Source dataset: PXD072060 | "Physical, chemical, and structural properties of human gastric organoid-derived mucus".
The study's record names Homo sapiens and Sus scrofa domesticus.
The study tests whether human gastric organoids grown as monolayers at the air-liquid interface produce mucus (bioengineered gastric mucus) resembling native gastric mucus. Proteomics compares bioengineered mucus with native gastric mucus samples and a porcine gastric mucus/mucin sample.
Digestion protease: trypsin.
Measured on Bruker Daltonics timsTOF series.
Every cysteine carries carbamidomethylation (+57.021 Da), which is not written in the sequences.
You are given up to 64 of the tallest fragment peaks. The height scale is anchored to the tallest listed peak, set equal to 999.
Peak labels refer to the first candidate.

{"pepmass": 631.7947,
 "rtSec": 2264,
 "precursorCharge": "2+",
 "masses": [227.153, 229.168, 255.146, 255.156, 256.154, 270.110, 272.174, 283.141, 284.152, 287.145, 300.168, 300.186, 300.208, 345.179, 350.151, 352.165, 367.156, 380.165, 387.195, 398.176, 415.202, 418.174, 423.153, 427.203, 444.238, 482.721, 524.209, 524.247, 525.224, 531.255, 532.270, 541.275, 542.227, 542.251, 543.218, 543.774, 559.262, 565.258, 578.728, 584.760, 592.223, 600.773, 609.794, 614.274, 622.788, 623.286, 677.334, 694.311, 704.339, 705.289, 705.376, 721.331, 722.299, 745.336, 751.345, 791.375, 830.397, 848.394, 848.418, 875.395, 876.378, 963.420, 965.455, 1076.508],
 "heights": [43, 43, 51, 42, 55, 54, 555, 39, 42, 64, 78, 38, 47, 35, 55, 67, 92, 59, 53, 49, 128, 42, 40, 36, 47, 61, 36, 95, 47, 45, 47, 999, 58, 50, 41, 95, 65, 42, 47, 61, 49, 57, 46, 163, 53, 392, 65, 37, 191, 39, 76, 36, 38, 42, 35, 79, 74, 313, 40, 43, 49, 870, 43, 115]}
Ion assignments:
- internal-GPD, 270.110
- a2, 272.174
- b2, 300.168
- y3, 387.195
- b3, 415.202
- internal-DGSY, 423.153
- y5-17, 524.247
- a5, 531.255
- y5, 541.275
- b5, 559.262
- p-18^2, 622.788
- p-17^2, 623.286
- y6, 704.339
- y7, 791.375
- y8, 848.394
- b8, 876.378
- y9, 963.420
- y10, 1076.508
Peptide candidates: {"WIDGSYPGPDR": "95%"}
Elemental formula: C57H79N15O18
Mass error: +1.7 ppm
Backbone bonds with an ion: 7 of 10
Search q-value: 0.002
Measured neutral mass: 1261.575 Da
Residues the ladder does not order: P7-G8, P9-R11